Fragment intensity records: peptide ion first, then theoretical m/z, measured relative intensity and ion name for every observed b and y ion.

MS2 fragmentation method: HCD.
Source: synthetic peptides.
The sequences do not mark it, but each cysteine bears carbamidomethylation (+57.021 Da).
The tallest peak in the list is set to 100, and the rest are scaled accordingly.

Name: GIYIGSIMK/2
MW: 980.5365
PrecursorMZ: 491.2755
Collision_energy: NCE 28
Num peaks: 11
147.113 5 y1
171.113 31 b2
278.153 8 y2
334.176 16 b3
391.237 2 y3
406.223 6 y7++
447.260 1 b4
478.269 3 y4
535.291 64 y5
648.375 37 y6
811.438 100 y7

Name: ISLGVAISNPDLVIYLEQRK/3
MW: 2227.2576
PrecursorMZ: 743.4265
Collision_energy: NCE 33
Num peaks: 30
147.113 11 y1
201.123 68 b2
303.214 8 y2
314.207 4 b3
371.229 37 b4
418.735 3 y6++
431.272 25 y3
470.297 10 b5
475.277 4 y7++
524.811 3 y8++
541.334 11 b6
560.315 28 y4
581.353 4 y9++
673.399 40 y5
687.393 100 y11++
744.414 62 y12++
787.930 86 y13++
836.462 87 y6
844.473 43 y14++
879.991 75 y15++
929.525 14 y16++
949.547 90 y7
958.036 34 y17++
1014.578 4 y18++
1048.615 46 y8
1161.699 20 y9
1276.726 11 y10
1373.779 85 y11
1487.822 12 y12
1574.854 22 y13

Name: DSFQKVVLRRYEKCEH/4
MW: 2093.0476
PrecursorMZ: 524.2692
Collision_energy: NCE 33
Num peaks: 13
156.077 100 y1
203.066 13 b2
285.119 1 y2
350.135 2 b3
463.907 3 y10+++
496.930 7 y11+++
539.628 32 y12+++
582.314 48 y13+++
631.337 50 y14+++
647.000 6 b15+++
660.348 12 y15+++
744.891 3 y11++
808.938 3 y12++

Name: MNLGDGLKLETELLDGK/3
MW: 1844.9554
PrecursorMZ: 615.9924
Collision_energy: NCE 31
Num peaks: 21
147.113 17 y1
204.134 55 y2
246.091 100 b2
319.161 37 y3
359.175 8 b3
432.245 21 y4
545.329 16 y5
573.324 17 y10++
629.866 5 y11++
658.377 28 y12++
674.372 10 y6
707.866 4 b13++
715.891 13 y13++
744.401 79 y14++
775.420 24 y7
800.943 76 y15++
857.965 49 y16++
904.462 30 y8
942.508 5 b9
1017.546 41 y9
1145.641 13 y10

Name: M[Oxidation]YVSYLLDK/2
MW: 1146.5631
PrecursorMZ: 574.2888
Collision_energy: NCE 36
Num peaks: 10
147.113 81 y1
262.140 94 y2
311.106 51 b2
375.224 69 y3
410.174 39 b3
488.308 38 y4
651.371 28 y5
738.403 100 y6
837.472 64 y7
1000.535 12 y8

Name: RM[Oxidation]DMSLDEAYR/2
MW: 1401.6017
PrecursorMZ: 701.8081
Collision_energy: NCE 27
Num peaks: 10
175.119 41 y1
409.219 40 y3
419.171 26 b3
538.262 100 y4
865.354 49 b7
984.445 45 y8
994.397 20 b8
1065.434 8 b9
1099.472 6 y9
1228.497 14 b10

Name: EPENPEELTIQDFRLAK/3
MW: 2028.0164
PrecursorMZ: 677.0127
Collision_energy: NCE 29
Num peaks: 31
147.113 4 y1
218.150 2 y2
227.103 7 b2
317.705 2 y5++
331.234 1 y3
356.145 9 b3
375.219 1 y6++
439.248 3 y7++
470.188 2 b4
487.335 2 y4
495.790 3 y8++
546.314 5 y9++
602.856 6 y10++
667.377 10 y11++
696.284 1 b6
731.899 9 y12++
749.430 7 y6
780.425 100 y13++
825.326 1 b7
837.446 13 y14++
877.489 13 y7
901.968 6 y15++
938.410 1 b8
950.494 1 y16++
990.573 5 y8
1039.458 1 b9
1091.621 7 y9
1204.705 2 y10
1333.747 2 y11
1462.790 1 y12
1559.843 1 y13

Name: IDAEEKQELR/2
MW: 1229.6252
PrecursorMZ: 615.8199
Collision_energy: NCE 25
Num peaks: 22
175.119 7 y1
229.118 10 b2
288.203 26 y2
300.155 5 b3
337.203 1 y5++
401.725 3 y6++
417.246 4 y3
429.198 7 b4
466.246 4 y7++
501.764 100 y8++
545.304 12 y4
558.241 6 b5
559.278 43 y9++
673.399 14 y5
686.336 2 b6
802.442 16 y6
814.394 2 b7
931.484 8 y7
943.437 17 b8
1002.521 8 y8
1056.521 3 b9
1117.548 5 y9

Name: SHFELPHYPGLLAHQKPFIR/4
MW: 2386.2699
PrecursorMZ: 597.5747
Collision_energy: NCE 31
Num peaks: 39
175.119 7 y1
225.098 32 b2
356.177 2 b6++
372.167 6 b3
394.742 2 y6++
424.706 58 b7++
459.610 12 y12+++
463.272 5 y7++
498.791 2 y8++
501.209 4 b4
506.238 20 b8++
513.965 1 y13+++
532.324 19 y4
533.940 2 b14+++
555.333 4 y9++
559.651 3 y14+++
576.627 2 b15+++
583.275 3 b10++
592.002 15 y15+++
614.293 14 b5
629.697 2 y16+++
639.817 3 b11++
640.385 4 y11++
660.419 9 y5
672.711 4 y17+++
688.912 100 y12++
696.359 2 b12++
711.346 8 b6
721.734 17 y18+++
731.878 3 b13++
770.443 15 y13++
788.478 8 y6
800.407 2 b14++
848.405 8 b7
887.499 4 y15++
925.537 5 y7
996.574 3 y8
1011.468 2 b8
1462.748 1 b13

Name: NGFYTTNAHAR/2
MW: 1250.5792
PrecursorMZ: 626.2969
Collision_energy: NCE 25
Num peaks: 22
172.072 22 b2
175.119 5 y1
246.156 9 y2
319.140 82 b3
383.215 10 y3
385.699 3 y7++
454.252 9 y4
467.230 19 y8++
482.203 8 b4
540.765 28 y9++
568.295 13 y5
569.275 21 y10++
583.251 4 b5
669.343 31 y6
684.299 1 b6
770.390 71 y7
798.342 1 b7
869.379 3 b8
933.454 100 y8
1006.438 4 b9
1077.475 4 b10
1080.522 8 y9

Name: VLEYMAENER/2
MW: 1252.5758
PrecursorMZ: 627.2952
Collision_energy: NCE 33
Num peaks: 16
175.119 17 y1
213.160 82 b2
304.162 4 y2
342.202 28 b3
375.166 2 y6++
418.204 20 y3
456.698 2 y7++
505.266 3 b4
547.247 24 y4
577.761 1 y9++
618.284 75 y5
636.306 1 b5
749.325 68 y6
912.388 87 y7
1041.431 100 y8
1154.515 11 y9